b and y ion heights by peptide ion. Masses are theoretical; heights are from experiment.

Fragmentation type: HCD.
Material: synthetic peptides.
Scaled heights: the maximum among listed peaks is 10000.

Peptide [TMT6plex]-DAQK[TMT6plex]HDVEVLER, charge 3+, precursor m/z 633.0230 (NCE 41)
996.51 : 3601 <y8>
861.97 : 1300 <b11++>
859.45 : 2700 <y7>
797.45 : 300 <b10++>
776.94 : 2100 <y11++>
744.43 : 7402 <y6>
741.42 : 1400 <y10++>
740.91 : 1500 <b9++>
691.38 : 6602 <b8++>
677.39 : 2100 <y9++>
645.36 : 1200 <y5>
626.86 : 2000 <b7++>
577.32 : 9702 <b6++>
544.29 : 2000 <b3>
519.81 : 1600 <b5++>
516.31 : 3601 <y4>
498.76 : 800 <y8++>
451.28 : 2400 <b4++>
417.25 : 1200 <y3>
416.23 : 1700 <b2>
345.20 : 4500 <b1>
304.16 : 900 <y2>
175.12 : 10000 <y1>

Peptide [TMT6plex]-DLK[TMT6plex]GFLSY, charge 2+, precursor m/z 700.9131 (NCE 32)
1132.71 : 200 <b6>
1056.63 : 800 <y7>
1019.63 : 300 <b5>
943.55 : 500 <y6>
872.56 : 200 <b4>
815.54 : 200 <b3>
610.38 : 6699 <b7++>
566.86 : 10000 <b6++>
510.32 : 7202 <b5++>
458.28 : 700 <b2>
436.78 : 1200 <b4++>
382.20 : 100 <y3>
345.20 : 3000 <b1>
269.11 : 800 <y2>
182.08 : 400 <y1>

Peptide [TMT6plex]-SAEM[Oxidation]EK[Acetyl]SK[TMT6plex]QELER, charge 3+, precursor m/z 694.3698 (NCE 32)
1118.64 : 700 <y7>
954.00 : 3701 <b12++>
889.47 : 1500 <b11++>
882.95 : 800 <y12++>
832.93 : 2600 <b10++>
793.36 : 1500 <b5>
782.91 : 1200 <y10++>
768.41 : 800 <b9++>
709.40 : 1801 <y9++>
704.38 : 1400 <b8++>
644.87 : 6699 <y8++>
559.82 : 800 <y7++>
517.28 : 3101 <b3>
516.31 : 1500 <y6++>
482.24 : 600 <b6++>
417.25 : 3601 <y3>
388.24 : 1300 <b2>
317.20 : 1400 <b1>
304.16 : 600 <y2>
175.12 : 10000 <y1>

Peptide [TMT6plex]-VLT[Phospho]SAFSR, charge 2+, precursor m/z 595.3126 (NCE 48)
567.29 : 1801 <y5>
480.26 : 1000 <y4>
442.32 : 2800 <b2>
409.22 : 1200 <y3>
329.24 : 9399 <b1>
262.15 : 2300 <y2>
175.12 : 10000 <y1>

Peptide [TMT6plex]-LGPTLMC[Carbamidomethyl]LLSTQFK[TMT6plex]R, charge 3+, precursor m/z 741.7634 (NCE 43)
1381.78 : 2300 <y9>
1221.75 : 1300 <y8>
1115.62 : 1100 <b8>
1108.67 : 2700 <y7>
1025.09 : 900 <b14++>
1002.53 : 3101 <b7>
995.58 : 4299 <y6>
941.02 : 3000 <y14++>
912.51 : 2000 <y13++>
908.55 : 1200 <y5>
842.50 : 6699 <b6>
813.46 : 1400 <y11++>
807.50 : 1400 <y4>
756.92 : 1100 <y10++>
711.46 : 9600 <b5>
691.39 : 1200 <y9++>
679.45 : 1300 <y3>
611.38 : 1100 <y8++>
598.38 : 8198 <b4>
554.84 : 900 <y7++>
532.38 : 1600 <y2>
498.30 : 600 <y6++>
497.33 : 500 <b3>
454.78 : 600 <y5++>
400.28 : 5801 <b2>
343.25 : 10000 <b1>
175.12 : 7100 <y1>